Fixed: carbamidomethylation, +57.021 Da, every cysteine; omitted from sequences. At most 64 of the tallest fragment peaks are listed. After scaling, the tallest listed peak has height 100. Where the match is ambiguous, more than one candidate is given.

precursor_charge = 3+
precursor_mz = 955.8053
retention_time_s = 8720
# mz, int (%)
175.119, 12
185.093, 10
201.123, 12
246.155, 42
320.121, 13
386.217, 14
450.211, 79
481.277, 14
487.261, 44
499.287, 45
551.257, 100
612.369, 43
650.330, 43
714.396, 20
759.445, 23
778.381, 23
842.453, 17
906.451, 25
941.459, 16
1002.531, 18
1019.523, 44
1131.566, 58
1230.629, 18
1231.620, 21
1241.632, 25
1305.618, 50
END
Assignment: AAEKVIFGDAEVTTGAGNDLQQVTGM(ox)AR
Assignment confidence: confident
Mods: oxidation on M26; Molecular formula: C120H197N35O44S; Explained intensity: 87%; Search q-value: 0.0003; Precursor neutral mass: 2864.394 Da
Peak annotations:
175.119	y1
201.123	internal VT
246.155	y2
320.121	internal FGD
386.217	y4-CH4SO
450.211	y4
481.277	b5-H2O
487.261	y5-CH4SO
499.287	b5
551.257	y5
612.369	b6
650.330	y6
759.445	b7
778.381	y7
906.451	y8
1002.531	b10
1019.523	y9
1131.566	b11
1230.629	b12
1305.618	y12

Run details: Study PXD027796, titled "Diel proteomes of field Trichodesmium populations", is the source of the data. Sample conditions: organism: Trichodesmium; material: colonies of mixed morphology; setting: open ocean surface, subtropical Atlantic; extract: SDS protein extract, tryptic digest. Digestion was done with trypsin. MS used: Q Exactive HF.